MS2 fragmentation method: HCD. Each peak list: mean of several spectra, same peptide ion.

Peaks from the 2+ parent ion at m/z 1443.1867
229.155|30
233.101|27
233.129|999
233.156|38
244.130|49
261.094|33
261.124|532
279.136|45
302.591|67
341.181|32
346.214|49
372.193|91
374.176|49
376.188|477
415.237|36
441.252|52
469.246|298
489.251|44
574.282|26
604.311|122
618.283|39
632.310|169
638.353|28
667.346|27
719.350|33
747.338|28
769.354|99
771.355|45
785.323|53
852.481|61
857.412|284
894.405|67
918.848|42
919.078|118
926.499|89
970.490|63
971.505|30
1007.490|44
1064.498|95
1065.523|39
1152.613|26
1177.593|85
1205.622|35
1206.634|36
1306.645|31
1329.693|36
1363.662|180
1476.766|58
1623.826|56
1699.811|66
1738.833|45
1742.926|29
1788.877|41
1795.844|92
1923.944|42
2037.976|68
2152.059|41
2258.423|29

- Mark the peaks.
  y4+ at 489.251, y5+ +E at 618.283, y6+ +E at 747.338, y7+ +F at 894.405, y8+ +L at 1007.490, y9+ +G at 1064.498, y10+ +L at 1177.593, y11+ +E at 1306.645, y12+ +G at 1363.662, y13+ +I at 1476.766, y14+ +F at 1623.826, y15+ +D at 1738.833, y16+ +G at 1795.844, y17+ +Q at 1923.944, y18+ +N at 2037.976

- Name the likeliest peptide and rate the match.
  E[-18.0106]M[+15.9949]ILSYLNQGDFIGELGLFEEGQER
Confidence: confident
Other possibilities: none found

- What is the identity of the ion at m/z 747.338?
  m/z 747.338 is y6+: the last 6 residues (EEGQER), charge 1+.